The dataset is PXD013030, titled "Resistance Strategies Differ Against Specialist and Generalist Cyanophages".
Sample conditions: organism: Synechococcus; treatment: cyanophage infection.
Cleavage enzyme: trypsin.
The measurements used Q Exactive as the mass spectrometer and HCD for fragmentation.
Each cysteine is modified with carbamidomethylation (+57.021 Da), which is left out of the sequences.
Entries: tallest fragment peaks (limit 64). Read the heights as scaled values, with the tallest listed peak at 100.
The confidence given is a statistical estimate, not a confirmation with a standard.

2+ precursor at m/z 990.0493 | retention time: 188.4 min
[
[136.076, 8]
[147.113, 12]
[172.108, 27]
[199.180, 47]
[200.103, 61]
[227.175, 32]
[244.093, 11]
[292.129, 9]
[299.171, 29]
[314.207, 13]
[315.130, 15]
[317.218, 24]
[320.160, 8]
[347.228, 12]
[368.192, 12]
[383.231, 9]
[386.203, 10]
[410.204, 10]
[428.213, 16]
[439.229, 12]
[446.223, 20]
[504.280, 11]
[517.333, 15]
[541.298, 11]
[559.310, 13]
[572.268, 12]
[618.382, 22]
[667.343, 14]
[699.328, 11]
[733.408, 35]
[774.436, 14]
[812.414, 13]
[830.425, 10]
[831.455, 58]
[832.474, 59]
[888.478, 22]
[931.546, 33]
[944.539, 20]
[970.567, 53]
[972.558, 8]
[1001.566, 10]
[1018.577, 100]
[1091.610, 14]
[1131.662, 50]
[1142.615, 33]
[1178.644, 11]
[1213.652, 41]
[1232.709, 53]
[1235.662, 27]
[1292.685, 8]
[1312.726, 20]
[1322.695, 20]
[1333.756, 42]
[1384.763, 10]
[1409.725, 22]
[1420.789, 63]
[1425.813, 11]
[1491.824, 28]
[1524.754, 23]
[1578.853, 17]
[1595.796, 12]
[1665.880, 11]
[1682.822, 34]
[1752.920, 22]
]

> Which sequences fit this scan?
{"LISSSASTTLSVVDTSIGIK": "99%"}

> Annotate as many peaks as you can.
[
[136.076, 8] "unassigned"
[147.113, 12] "y1+"
[172.108, 27] "unassigned"
[199.180, 47] "a2+"
[200.103, 61] "unassigned"
[227.175, 32] "b2+"
[244.093, 11] "unassigned"
[292.129, 9] "unassigned"
[299.171, 29] "unassigned"
[314.207, 13] "b3+"
[315.130, 15] "unassigned"
[317.218, 24] "y3+"
[320.160, 8] "unassigned"
[347.228, 12] "unassigned"
[368.192, 12] "unassigned"
[383.231, 9] "b4-H2O+"
[386.203, 10] "unassigned"
[410.204, 10] "unassigned"
[428.213, 16] "unassigned"
[439.229, 12] "unassigned"
[446.223, 20] "unassigned"
[504.280, 11] "unassigned"
[517.333, 15] "y5+"
[541.298, 11] "b6-H2O+"
[559.310, 13] "b6+"
[572.268, 12] "unassigned"
[618.382, 22] "y6+"
[667.343, 14] "unassigned"
[699.328, 11] "unassigned"
[733.408, 35] "y7+"
[774.436, 14] "unassigned"
[812.414, 13] "unassigned"
[830.425, 10] "b9-H2O+"
[831.455, 58] "unassigned"
[832.474, 59] "y8+"
[888.478, 22] "unassigned"
[931.546, 33] "y9+"
[944.539, 20] "unassigned"
[970.567, 53] "unassigned"
[972.558, 8] "unassigned"
[1001.566, 10] "unassigned"
[1018.577, 100] "y10+"
[1091.610, 14] "unassigned"
[1131.662, 50] "y11+"
[1142.615, 33] "unassigned"
[1178.644, 11] "unassigned"
[1213.652, 41] "unassigned"
[1232.709, 53] "y12+"
[1235.662, 27] "unassigned"
[1292.685, 8] "unassigned"
[1312.726, 20] "unassigned"
[1322.695, 20] "unassigned"
[1333.756, 42] "y13+"
[1384.763, 10] "unassigned"
[1409.725, 22] "unassigned"
[1420.789, 63] "y14+"
[1425.813, 11] "unassigned"
[1491.824, 28] "y15+"
[1524.754, 23] "unassigned"
[1578.853, 17] "y16+"
[1595.796, 12] "unassigned"
[1665.880, 11] "y17+"
[1682.822, 34] "unassigned"
[1752.920, 22] "y18+"
]